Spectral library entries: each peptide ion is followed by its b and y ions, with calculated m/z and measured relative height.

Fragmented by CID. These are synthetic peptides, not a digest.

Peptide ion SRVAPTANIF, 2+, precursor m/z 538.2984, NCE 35
(166.086,52) "y1"
(244.140,6) "b2"
(256.153,1) "b5^2+"
(279.170,53) "y2"
(306.677,1) "b6^2+"
(342.195,4) "b7^2+"
(343.209,8) "b3"
(393.213,14) "y3"
(399.217,110) "b8^2+"
(414.246,90) "b4"
(455.759,1000) "b9^2+"
(464.250,34) "y4"
(511.299,7) "b5"
(565.298,3) "y5"
(612.346,16) "b6"
(662.351,87) "y6"
(683.383,36) "b7"
(733.388,6) "y7"
(797.426,196) "b8"
(832.456,5) "y8"
(910.510,116) "b9"

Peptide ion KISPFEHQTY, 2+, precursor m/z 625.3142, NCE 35
(182.081,25) "y1"
(242.186,77) "b2"
(283.129,118) "y2"
(287.173,1) "b5^2+"
(329.218,142) "b3"
(339.148,2) "y5^2+"
(411.187,65) "y3"
(412.682,33) "y6^2+"
(420.224,51) "b7^2+"
(426.271,11) "b4"
(461.209,73) "y7^2+"
(484.253,529) "b8^2+"
(504.725,30) "y8^2+"
(534.777,1000) "b9^2+"
(548.246,265) "y4"
(561.267,17) "y9^2+"
(573.340,61) "b5"
(677.289,55) "y5"
(702.382,242) "b6"
(824.357,28) "y6"
(839.441,401) "b7"
(921.410,410) "y7"
(967.500,225) "b8"
(1008.442,487) "y8"
(1068.547,9) "b9"
(1121.526,173) "y9"

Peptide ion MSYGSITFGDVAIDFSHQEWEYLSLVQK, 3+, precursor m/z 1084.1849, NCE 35
(374.240,5) "y3"
(382.143,5) "b3"
(425.755,2) "y7^2+"
(439.165,13) "b4"
(487.324,14) "y4"
(490.277,24) "y8^2+"
(526.197,7) "b5"
(574.356,40) "y5"
(583.316,4) "y9^2+"
(639.281,18) "b6"
(687.440,19) "y6"
(740.328,10) "b7"
(780.396,17) "y12^2+"
(823.912,18) "y13^2+"
(850.503,32) "y7"
(887.397,22) "b8"
(897.446,61) "y14^2+"
(914.914,12) "b17^2+"
(944.418,9) "b9"
(954.960,113) "y15^2+"
(978.943,17) "b18^2+"
(979.546,60) "y8"
(1043.465,18) "b19^2+"
(1047.021,116) "y17^2+"
(1059.445,28) "b10"
(1096.555,53) "y18^2+"
(1136.504,14) "b20^2+"
(1154.068,99) "y19^2+"
(1158.514,9) "b11"
(1165.625,38) "y9"
(1182.579,567) "y20^2+"
(1201.026,9) "b21^2+"
(1229.551,10) "b12"
(1256.113,480) "y21^2+"
(1282.557,22) "b22^2+"
(1294.668,19) "y10"
(1306.637,1000) "y22^2+"
(1339.099,13) "b23^2+"
(1342.635,14) "b13"
(1382.615,17) "b24^2+"
(1406.695,183) "y24^2+"
(1422.726,26) "y11"
(1435.206,306) "y25^2+"
(1457.662,14) "b14"
(1488.692,10) "b26^2+"
(1516.737,87) "y26^2+"
(1552.721,8) "b27^2+"
(1559.785,14) "y12"
(1604.730,1) "b15"
(1646.817,5) "y13"
(1691.762,4) "b16"
(1793.886,8) "y14"
(1828.821,1) "b17"
(1908.913,8) "y15"
(1956.880,1) "b18"

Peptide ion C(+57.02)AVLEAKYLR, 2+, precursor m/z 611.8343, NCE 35
(175.119,18) "y1"
(232.075,210) "b2"
(288.203,61) "y2"
(325.703,12) "y5^2+"
(331.143,802) "b3"
(390.224,19) "y6^2+"
(444.228,75) "b4"
(446.766,69) "y7^2+"
(451.266,354) "y3"
(468.236,13) "b8^2+"
(496.300,367) "y8^2+"
(531.819,108) "y9^2+"
(573.270,92) "b5"
(579.361,271) "y4"
(644.307,69) "b6"
(650.398,563) "y5"
(772.402,34) "b7"
(779.441,723) "y6"
(892.525,1000) "y7"
(935.466,51) "b8"
(991.594,358) "y8"
(1048.550,69) "b9"
(1062.631,14) "y9"

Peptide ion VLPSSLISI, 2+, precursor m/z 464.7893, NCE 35
(132.102,41) "y1"
(213.160,228) "b2"
(219.134,673) "y2"
(310.213,51) "b3"
(332.218,404) "y3"
(397.245,184) "b4"
(445.302,188) "y4"
(484.277,217) "b5"
(532.334,79) "y5"
(597.361,650) "b6"
(619.366,131) "y6"
(710.445,1000) "b7"
(716.419,357) "y7"
(797.477,374) "b8"
(829.503,22) "y8"

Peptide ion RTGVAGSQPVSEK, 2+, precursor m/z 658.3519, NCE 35
(258.156,111) "b2"
(276.155,35) "y2"
(315.172,14) "b7^2+"
(315.178,14) "b3"
(344.187,8) "y6^2+"
(363.187,327) "y3"
(379.201,22) "b8^2+"
(414.246,55) "b4"
(416.214,1) "y8^2+"
(427.728,55) "b9^2+"
(462.256,88) "y4"
(477.262,21) "b10^2+"
(485.283,76) "b5"
(501.267,32) "y10^2+"
(520.778,34) "b11^2+"
(542.305,61) "b6"
(559.309,594) "y5"
(629.337,111) "b7"
(687.367,10) "y6"
(757.395,1000) "b8"
(774.399,23) "y7"
(831.421,74) "y8"
(854.448,56) "b9"
(902.458,46) "y9"
(953.516,698) "b10"
(1001.526,8) "y10"
(1040.548,215) "b11"
(1058.548,21) "y11"
(1159.595,47) "y12"
(1169.591,463) "b12"

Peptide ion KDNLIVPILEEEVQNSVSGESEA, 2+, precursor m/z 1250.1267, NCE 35
(358.172,5) "b3"
(435.172,6) "y4"
(471.256,36) "b4"
(492.194,13) "y5"
(579.226,91) "y6"
(584.340,208) "b5"
(678.294,34) "y7"
(683.409,1000) "b6"
(697.382,9) "b12^2+"
(765.326,39) "y8"
(780.461,15) "b7"
(879.369,77) "y9"
(893.545,205) "b8"
(911.483,16) "b16^2+"
(961.017,10) "b17^2+"
(1004.534,30) "b18^2+"
(1006.630,194) "b9"
(1007.428,301) "y10"
(1033.044,23) "b19^2+"
(1097.566,100) "b20^2+"
(1106.496,80) "y11"
(1135.672,159) "b10"
(1205.603,122) "b22^2+"
(1235.539,20) "y12"
(1264.715,55) "b11"
(1364.581,62) "y13"
(1393.757,125) "b12"
(1492.826,246) "b13"
(1493.624,303) "y14"
(1606.708,115) "y15"
(1620.884,133) "b14"
(1719.792,8) "y16"
(1734.927,63) "b15"
(1816.845,811) "y17"
(1821.959,38) "b16"
(1915.913,174) "y18"
(1921.028,144) "b17"

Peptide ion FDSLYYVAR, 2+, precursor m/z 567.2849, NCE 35
(175.119,30) "y1"
(246.156,107) "y2"
(254.648,1) "y4^2+"
(263.103,253) "b2"
(345.224,147) "y3"
(350.135,122) "b3"
(436.237,47) "y7^2+"
(463.219,119) "b4"
(493.751,8) "y8^2+"
(508.288,680) "y4"
(626.282,202) "b5"
(671.351,1000) "y5"
(784.435,141) "y6"
(789.345,61) "b6"
(871.467,558) "y7"
(888.414,76) "b7"
(959.451,58) "b8"
(986.494,39) "y8"

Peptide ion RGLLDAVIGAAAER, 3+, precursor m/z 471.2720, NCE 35
(175.119,20) "y1"
(188.103,1) "y3^2+"
(214.130,1) "b2"
(223.622,6) "y4^2+"
(259.140,17) "y5^2+"
(287.651,72) "y6^2+"
(304.162,134) "y2"
(313.685,27) "b6^2+"
(327.214,1) "b3"
(344.193,377) "y7^2+"
(363.219,361) "b7^2+"
(375.199,364) "y3"
(393.727,24) "y8^2+"
(419.761,790) "b8^2+"
(429.246,4) "y9^2+"
(440.298,4) "b4"
(446.236,293) "y4"
(448.272,400) "b9^2+"
(483.790,301) "b10^2+"
(486.759,1) "y10^2+"
(517.273,249) "y5"
(519.309,529) "b11^2+"
(543.301,2) "y11^2+"
(554.827,327) "b12^2+"
(555.325,327) "b5"
(574.294,1000) "y6"
(599.843,1) "y12^2+"
(619.349,56) "b13^2+"
(626.362,155) "b6"
(628.354,4) "y13^2+"
(687.378,188) "y7"
(725.430,680) "b7"
(786.447,3) "y8"
(838.515,62) "b8"
(857.484,1) "y9"
(895.536,41) "b9"
(966.573,6) "b10"
(1037.610,1) "b11"
(1108.647,1) "b12"

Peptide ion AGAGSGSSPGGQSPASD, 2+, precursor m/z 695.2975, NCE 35
(200.103,1) "b3"
(221.077,82) "y2"
(257.124,7) "b4"
(292.114,8) "y3"
(344.156,21) "b5"
(389.167,377) "y4"
(401.178,14) "b6"
(476.199,340) "y5"
(488.210,71) "b7"
(575.242,412) "b8"
(604.257,23) "y6"
(661.279,62) "y7"
(672.295,19) "b9"
(718.300,31) "y8"
(729.316,42) "b10"
(786.338,21) "b11"
(815.353,1000) "y9"
(902.385,190) "y10"
(914.396,379) "b12"
(989.417,22) "y11"
(1001.428,520) "b13"
(1046.438,57) "y12"
(1098.481,3) "b14"
(1133.471,24) "y13"
(1169.518,259) "b15"
(1190.492,28) "y14"
(1261.529,1) "y15"

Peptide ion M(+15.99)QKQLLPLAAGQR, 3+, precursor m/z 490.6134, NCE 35
(152.092,1) "y2^2+"
(175.119,13) "y1"
(216.122,3) "y4^2+"
(251.640,4) "y5^2+"
(276.101,10) "b2"
(303.178,18) "y2"
(308.182,4) "y6^2+"
(323.173,66) "b5^2+"
(356.709,1000) "y7^2+"
(360.199,226) "y3"
(379.715,603) "b6^2+"
(404.196,10) "b3"
(413.251,40) "y8^2+"
(428.241,101) "b7^2+"
(431.236,194) "y4"
(469.793,54) "y9^2+"
(484.784,36) "b8^2+"
(502.273,220) "y5"
(520.302,279) "b9^2+"
(532.255,13) "b4"
(555.821,302) "b10^2+"
(584.331,23) "b11^2+"
(597.870,17) "y11^2+"
(615.357,75) "y6"
(645.339,111) "b5"
(648.361,20) "b12^2+"
(661.899,11) "y12^2+"
(712.410,708) "y7"
(758.423,508) "b6"
(825.494,5) "y8"
(855.476,6) "b7"
(938.578,1) "y9"
(968.560,3) "b8"
(1039.597,1) "b9"
(1110.634,1) "b10"

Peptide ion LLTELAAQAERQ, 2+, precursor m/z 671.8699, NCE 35
(227.175,40) "b2"
(303.178,364) "y2"
(328.223,34) "b3"
(387.199,6) "y7^2+"
(432.220,547) "y3"
(443.741,14) "y8^2+"
(457.266,121) "b4"
(503.257,698) "y4"
(508.262,9) "y9^2+"
(558.786,205) "y10^2+"
(570.350,238) "b5"
(598.835,1000) "b11^2+"
(615.328,43) "y11^2+"
(631.316,560) "y5"
(641.387,479) "b6"
(702.353,819) "y6"
(712.424,295) "b7"
(773.390,616) "y7"
(840.483,387) "b8"
(886.474,197) "y8"
(911.520,432) "b9"
(1015.517,78) "y9"
(1040.562,417) "b10"
(1116.564,152) "y10"
(1196.663,964) "b11"
(1229.648,2) "y11"